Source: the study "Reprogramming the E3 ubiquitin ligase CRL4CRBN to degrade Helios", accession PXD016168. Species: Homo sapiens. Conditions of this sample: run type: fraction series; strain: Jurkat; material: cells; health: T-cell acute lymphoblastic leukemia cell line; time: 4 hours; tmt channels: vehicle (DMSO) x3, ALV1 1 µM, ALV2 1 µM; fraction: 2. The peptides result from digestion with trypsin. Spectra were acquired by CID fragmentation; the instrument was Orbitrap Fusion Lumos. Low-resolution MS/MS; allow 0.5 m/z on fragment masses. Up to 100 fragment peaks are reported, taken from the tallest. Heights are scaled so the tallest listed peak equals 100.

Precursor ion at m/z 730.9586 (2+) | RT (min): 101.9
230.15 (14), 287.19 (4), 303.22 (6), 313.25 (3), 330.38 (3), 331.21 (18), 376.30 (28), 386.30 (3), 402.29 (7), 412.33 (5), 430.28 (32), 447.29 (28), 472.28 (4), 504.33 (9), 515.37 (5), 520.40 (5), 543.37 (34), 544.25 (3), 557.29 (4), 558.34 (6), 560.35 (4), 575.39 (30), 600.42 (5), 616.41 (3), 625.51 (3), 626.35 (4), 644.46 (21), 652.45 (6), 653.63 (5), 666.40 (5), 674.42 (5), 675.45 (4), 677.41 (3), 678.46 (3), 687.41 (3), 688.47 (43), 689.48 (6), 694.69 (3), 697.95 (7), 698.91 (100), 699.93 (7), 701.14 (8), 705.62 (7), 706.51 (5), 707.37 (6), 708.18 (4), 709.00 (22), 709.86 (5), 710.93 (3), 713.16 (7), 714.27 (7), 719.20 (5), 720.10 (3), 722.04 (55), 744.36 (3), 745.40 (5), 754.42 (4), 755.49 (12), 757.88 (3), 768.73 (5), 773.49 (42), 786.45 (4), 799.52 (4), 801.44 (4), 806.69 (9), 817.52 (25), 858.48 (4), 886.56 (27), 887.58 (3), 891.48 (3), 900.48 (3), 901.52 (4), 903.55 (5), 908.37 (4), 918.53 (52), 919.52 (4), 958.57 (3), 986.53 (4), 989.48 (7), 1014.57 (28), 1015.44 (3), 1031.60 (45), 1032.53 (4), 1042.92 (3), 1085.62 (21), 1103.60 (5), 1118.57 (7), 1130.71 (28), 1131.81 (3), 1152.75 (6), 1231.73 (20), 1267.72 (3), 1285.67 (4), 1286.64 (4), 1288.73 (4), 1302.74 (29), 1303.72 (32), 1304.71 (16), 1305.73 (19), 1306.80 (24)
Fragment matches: 303.22: a1; 331.21: b1; 376.30: y1; 402.29: a2; 412.33: b2-H2O; 430.28: b2; 447.29: y2; 515.37: a3; 543.37: b3; 544.25: b3 iso1; 558.34: y3-NH3; 575.39: y3; 616.41: a4; 626.35: b4-H2O; 644.46: b4; 688.47: y4; 689.48: y4 iso1; 722.04: parent-H2O 2+; 755.49: b5-H2O; 773.49: b5; 799.52: y5-H2O; 817.52: y5; 886.56: b6; 887.58: b6 iso1; 900.48: y6-H2O; 901.52: y6-NH3; 918.53: y6; 919.52: y6 iso1; 1014.57: b7; 1015.44: b7 iso1; 1031.60: y7; 1032.53: y7 iso1; 1085.62: b8; 1130.71: y8; 1131.81: y8 iso1
Peptide matches: {"[TMT6plex]-TVLTELQAK[TMT6plex]": "confident, 99%"}
Modifications: a TMT 6/10/11-plex tag on the N-terminus and a TMT 6/10/11-plex tag on K9
Calculated mass: 1459.9016 Da
Precursor mass error: +0.7 ppm
Share of listed intensity explained: 54%
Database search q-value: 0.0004
Protein's organism: Homo sapiens
Precursor neutral mass: 1459.903 Da
Order not shown by the fragments: none